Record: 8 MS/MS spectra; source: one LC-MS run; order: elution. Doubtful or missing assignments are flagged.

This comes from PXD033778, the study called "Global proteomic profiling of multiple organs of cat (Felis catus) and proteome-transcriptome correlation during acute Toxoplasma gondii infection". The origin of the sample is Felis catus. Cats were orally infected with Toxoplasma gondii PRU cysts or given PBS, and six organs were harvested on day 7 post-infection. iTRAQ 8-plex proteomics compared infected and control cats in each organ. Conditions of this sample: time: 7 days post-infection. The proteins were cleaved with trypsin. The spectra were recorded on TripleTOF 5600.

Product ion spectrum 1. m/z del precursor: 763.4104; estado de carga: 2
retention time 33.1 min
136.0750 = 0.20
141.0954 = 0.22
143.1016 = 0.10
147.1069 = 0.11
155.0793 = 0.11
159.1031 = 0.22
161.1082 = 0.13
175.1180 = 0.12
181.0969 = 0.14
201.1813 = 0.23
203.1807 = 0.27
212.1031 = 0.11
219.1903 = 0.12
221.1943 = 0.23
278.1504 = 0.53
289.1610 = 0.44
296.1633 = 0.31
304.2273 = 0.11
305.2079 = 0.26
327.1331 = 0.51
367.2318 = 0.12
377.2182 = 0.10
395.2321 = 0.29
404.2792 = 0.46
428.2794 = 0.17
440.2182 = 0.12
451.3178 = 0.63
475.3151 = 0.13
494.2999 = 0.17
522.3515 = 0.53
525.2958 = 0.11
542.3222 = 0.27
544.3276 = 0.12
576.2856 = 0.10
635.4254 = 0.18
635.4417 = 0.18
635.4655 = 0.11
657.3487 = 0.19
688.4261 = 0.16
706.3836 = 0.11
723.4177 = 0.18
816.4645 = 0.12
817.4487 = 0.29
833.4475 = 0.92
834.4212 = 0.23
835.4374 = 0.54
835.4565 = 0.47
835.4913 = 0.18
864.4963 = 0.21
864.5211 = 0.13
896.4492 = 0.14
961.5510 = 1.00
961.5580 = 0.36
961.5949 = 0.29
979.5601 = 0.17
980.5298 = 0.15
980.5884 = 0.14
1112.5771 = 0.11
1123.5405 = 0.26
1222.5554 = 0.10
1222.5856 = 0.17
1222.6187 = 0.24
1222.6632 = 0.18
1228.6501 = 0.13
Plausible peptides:
1) [iTRAQ8plex]-VAYEELLDNR (0.90)
Annotated peaks: 136.0750 (Y immonium) | 175.1180 (y1) | 289.1610 (y2) | 404.2792 (b1) | 475.3151 (b2)

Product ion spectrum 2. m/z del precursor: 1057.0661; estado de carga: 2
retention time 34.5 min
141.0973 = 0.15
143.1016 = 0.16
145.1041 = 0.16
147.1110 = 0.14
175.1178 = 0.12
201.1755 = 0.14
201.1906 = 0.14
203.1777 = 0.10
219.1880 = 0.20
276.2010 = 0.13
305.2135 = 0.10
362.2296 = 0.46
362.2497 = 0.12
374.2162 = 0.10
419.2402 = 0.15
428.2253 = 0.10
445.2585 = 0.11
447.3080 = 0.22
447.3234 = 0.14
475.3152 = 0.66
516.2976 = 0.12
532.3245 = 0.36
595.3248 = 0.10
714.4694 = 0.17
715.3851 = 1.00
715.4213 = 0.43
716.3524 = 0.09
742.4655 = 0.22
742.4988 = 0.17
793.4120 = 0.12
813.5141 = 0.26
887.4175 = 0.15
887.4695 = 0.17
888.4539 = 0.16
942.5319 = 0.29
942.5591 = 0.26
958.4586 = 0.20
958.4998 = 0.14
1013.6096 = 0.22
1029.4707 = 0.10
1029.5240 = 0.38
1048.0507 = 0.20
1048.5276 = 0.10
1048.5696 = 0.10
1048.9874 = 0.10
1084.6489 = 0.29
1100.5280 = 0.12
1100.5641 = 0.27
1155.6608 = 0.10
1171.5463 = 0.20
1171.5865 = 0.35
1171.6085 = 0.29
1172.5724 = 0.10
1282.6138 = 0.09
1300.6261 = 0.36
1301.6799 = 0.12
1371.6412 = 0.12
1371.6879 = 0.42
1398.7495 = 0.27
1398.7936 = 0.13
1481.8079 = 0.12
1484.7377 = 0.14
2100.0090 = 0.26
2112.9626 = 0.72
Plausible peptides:
1) [iTRAQ8plex]-GLGPLAEAAAAGDGAAAAGAAR (0.99)
Annotated peaks: 175.1178 (y1) | 305.2135 (intact tag) | 362.2296 (b1) | 374.2162 (y4) | 428.2253 (y5-NH3) | 445.2585 (y5) | 447.3234 (a2) | 475.3152 (b2) | 516.2976 (y6) | 715.3851 (y9) | 742.4655 (b5) | 813.5141 (b6) | 887.4175 (y11) | 942.5591 (b7) | 958.4586 (y12) | 1013.6096 (b8) | 1029.5240 (y13) | 1048.0507 (parent-H2O²⁺) | 1048.5696 (parent-NH3²⁺) | 1084.6489 (b9) | 1100.5280 (y14) | 1155.6608 (b10) | 1171.5865 (y15) | 1282.6138 (y16-H2O) | 1300.6261 (y16) | 1371.6412 (y17) | 1398.7495 (b13) | 1484.7377 (y18)

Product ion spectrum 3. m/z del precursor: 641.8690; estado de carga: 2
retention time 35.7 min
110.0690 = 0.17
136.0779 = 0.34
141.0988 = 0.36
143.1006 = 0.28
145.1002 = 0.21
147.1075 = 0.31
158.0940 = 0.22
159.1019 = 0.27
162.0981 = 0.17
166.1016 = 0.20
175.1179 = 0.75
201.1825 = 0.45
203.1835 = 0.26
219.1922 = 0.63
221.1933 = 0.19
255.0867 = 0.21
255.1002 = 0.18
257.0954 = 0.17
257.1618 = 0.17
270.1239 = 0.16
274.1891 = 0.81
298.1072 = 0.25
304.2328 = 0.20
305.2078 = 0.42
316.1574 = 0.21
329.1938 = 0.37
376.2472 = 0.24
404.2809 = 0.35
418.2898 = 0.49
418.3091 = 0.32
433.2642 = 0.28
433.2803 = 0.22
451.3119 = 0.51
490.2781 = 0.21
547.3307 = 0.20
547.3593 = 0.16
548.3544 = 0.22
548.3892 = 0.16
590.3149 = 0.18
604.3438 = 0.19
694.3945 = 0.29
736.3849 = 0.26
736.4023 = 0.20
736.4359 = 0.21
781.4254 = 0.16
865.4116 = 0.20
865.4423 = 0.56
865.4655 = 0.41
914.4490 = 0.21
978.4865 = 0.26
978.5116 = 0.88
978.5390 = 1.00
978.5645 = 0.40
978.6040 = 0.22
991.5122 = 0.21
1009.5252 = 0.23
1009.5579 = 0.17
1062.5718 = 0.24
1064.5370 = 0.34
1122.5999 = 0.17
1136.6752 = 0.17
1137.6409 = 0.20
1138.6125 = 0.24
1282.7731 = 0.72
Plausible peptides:
1) [iTRAQ8plex]-LEFVSEVR (0.99)
Annotated peaks: 158.0940 (y1-NH3) | 175.1179 (y1) | 257.1618 (y2-NH3) | 274.1891 (y2) | 418.2898 (b1) | 547.3307 (b2) | 694.3945 (b3) | 736.4023 (y6) | 865.4423 (y7) | 1009.5579 (b6)

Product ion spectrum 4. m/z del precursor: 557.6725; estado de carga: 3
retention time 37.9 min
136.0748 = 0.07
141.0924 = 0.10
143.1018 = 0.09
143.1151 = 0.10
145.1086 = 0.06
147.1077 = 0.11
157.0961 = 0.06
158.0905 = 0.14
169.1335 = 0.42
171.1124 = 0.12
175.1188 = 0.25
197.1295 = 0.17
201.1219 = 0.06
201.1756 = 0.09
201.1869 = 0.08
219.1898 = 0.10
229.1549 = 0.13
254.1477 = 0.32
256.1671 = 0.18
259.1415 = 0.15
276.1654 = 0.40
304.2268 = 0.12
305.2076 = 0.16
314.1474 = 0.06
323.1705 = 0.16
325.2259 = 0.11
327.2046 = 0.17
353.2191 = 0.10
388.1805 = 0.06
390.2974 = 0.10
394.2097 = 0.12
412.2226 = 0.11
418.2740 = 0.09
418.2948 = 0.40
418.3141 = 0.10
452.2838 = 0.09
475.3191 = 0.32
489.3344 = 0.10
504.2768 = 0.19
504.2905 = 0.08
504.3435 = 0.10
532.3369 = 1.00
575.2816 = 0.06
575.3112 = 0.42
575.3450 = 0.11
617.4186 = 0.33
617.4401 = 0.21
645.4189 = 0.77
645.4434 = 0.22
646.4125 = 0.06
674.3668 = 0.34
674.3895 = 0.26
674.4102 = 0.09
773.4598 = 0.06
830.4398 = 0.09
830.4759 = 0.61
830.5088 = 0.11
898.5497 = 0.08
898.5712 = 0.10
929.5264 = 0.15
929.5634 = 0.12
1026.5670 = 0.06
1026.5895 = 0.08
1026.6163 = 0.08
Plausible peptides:
1) [iTRAQ8plex]-LGGIPVGVVAVETR (0.99)
Annotated peaks: 157.0961 (VG internal) | 158.0905 (y1-NH3) | 169.1335 (PV-CO internal) | 171.1124 (GI internal) | 175.1188 (y1) | 197.1295 (PV internal) | 254.1477 (PVG internal) | 256.1671 (VGV internal) | 259.1415 (y2-NH3) | 276.1654 (y2) | 327.2046 (GVVA internal) | 353.2191 (PVGV internal) | 388.1805 (y3-NH3) | 390.2974 (a1) | 418.2948 (b1) | 452.2838 (PVGVV internal) | 475.3191 (b2) | 504.2768 (y4) | 504.3435 (a3) | 532.3369 (b3) | 575.3112 (y5) | 645.4189 (b4) | 674.3895 (y6) | 773.4598 (y7) | 830.4759 (y8) | 898.5712 (b7) | 929.5264 (y9) | 1026.5895 (y10)

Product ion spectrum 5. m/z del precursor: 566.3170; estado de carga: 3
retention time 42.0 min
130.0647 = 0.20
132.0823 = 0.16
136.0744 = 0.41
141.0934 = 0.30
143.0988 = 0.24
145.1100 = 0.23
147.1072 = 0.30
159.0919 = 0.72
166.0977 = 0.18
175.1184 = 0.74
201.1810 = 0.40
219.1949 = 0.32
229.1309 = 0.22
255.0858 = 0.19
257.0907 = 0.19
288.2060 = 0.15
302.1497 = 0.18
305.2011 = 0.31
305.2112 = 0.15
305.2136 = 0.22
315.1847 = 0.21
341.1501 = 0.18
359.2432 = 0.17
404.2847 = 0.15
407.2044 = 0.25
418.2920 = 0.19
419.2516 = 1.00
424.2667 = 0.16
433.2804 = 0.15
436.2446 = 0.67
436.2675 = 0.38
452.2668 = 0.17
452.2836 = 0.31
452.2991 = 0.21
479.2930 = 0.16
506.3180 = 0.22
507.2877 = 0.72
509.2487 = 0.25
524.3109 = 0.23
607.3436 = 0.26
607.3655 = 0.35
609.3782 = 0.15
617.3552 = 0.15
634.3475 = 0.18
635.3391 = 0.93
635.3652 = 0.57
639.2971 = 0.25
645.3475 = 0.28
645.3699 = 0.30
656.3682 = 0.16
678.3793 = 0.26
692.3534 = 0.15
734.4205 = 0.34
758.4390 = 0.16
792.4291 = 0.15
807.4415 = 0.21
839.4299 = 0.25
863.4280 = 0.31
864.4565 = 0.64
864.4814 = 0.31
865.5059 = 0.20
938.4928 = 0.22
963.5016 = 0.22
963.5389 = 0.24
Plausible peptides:
1) [iTRAQ8plex]-MAQVVGEATFIAR (0.99)
Annotated peaks: 175.1184 (y1) | 229.1309 (y2-NH3) | 305.2136 (intact tag) | 359.2432 (y3) | 436.2446 (b1) | 479.2930 (a2) | 506.3180 (y4) | 507.2877 (b2) | 607.3436 (a3) | 607.3655 (y5) | 635.3391 (b3) | 734.4205 (b4) | 807.4415 (y7) | 864.4565 (y8) | 963.5389 (y9)

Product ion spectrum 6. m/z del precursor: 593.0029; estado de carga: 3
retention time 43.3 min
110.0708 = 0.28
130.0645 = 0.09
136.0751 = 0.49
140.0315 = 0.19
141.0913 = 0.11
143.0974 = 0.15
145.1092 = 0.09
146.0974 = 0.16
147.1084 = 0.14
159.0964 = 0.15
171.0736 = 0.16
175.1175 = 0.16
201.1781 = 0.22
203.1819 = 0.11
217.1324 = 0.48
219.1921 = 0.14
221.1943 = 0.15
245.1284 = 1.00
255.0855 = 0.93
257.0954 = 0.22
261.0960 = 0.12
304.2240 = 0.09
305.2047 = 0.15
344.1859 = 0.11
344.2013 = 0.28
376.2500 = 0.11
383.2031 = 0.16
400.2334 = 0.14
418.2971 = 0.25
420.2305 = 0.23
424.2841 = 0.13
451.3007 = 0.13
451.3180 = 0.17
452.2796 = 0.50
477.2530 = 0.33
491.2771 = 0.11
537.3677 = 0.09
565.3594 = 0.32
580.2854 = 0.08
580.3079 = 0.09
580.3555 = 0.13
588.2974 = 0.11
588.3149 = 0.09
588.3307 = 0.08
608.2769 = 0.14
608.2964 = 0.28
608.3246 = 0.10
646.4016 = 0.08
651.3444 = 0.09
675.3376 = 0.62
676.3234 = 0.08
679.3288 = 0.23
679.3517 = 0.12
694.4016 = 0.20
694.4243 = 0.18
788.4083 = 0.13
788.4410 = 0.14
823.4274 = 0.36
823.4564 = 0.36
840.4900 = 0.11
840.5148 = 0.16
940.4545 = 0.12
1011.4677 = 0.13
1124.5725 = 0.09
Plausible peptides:
1) [iTRAQ8plex]-ITVPFLEQC[Carbamidomethyl]PIR (0.55)
2) another sequence or form (0.45)
Annotated peaks: 175.1175 (y1) | 418.2971 (b1) | 580.3079 (y9²⁺)

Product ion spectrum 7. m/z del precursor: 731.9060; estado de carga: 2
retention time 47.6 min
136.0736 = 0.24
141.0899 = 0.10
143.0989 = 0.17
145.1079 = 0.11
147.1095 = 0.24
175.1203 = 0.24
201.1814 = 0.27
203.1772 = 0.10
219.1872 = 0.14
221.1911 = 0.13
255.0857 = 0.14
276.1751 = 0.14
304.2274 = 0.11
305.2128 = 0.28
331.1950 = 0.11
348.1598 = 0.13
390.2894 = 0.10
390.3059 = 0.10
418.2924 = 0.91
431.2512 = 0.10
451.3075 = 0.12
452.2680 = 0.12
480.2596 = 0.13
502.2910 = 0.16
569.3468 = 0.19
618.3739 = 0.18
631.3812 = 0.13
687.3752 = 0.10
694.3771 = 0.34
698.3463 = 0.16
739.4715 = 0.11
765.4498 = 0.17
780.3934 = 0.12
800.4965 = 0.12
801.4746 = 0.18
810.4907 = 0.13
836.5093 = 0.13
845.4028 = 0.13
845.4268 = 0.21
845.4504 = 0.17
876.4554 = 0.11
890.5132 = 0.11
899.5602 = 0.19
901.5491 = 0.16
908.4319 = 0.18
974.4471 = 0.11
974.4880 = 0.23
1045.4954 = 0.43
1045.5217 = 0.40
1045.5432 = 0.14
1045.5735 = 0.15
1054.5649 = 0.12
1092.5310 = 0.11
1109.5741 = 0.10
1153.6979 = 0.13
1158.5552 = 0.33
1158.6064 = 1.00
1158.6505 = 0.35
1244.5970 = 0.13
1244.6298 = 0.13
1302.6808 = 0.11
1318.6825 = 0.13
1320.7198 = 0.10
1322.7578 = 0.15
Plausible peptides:
1) [iTRAQ8plex]-IAEFAFAYAR (0.99)
Annotated peaks: 136.0736 (Y immonium) | 175.1203 (y1) | 305.2128 (intact tag) | 348.1598 (AEF internal) | 390.3059 (a1) | 418.2924 (b1) | 480.2596 (y4) | 618.3739 (b3) | 765.4498 (b4) | 845.4268 (y7) | 974.4880 (y8) | 1045.5217 (y9)

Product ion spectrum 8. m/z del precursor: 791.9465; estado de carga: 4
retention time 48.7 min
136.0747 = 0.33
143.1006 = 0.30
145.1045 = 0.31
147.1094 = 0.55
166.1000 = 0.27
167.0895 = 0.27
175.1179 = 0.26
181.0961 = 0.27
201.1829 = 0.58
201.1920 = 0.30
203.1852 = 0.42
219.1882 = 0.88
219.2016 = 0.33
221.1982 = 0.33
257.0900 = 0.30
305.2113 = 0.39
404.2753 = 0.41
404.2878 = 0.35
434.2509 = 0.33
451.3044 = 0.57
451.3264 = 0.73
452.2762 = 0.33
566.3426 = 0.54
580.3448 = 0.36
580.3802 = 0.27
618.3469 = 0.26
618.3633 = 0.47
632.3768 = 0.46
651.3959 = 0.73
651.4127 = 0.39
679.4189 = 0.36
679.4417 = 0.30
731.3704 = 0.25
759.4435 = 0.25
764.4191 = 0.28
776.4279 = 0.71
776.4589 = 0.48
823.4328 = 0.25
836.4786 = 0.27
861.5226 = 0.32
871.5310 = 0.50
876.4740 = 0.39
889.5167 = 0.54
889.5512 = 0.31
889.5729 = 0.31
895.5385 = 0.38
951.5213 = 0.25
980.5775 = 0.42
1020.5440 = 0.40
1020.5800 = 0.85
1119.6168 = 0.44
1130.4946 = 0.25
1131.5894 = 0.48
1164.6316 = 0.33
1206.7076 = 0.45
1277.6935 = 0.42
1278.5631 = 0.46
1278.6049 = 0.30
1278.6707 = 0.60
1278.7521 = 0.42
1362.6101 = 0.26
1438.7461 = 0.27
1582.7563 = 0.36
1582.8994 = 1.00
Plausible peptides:
1) [iTRAQ8plex]-VVDASIMPSVVSGNLNAPTIMIAEK[iTRAQ8plex] (0.90)
Annotated peaks: 404.2753 (b1) | 451.3264 (y1) | 651.3959 (y3) | 776.4589 (b5) | 871.5310 (b6-H2O) | 889.5167 (b6) | 895.5385 (y5) | 1020.5800 (b7) | 1206.7076 (y8)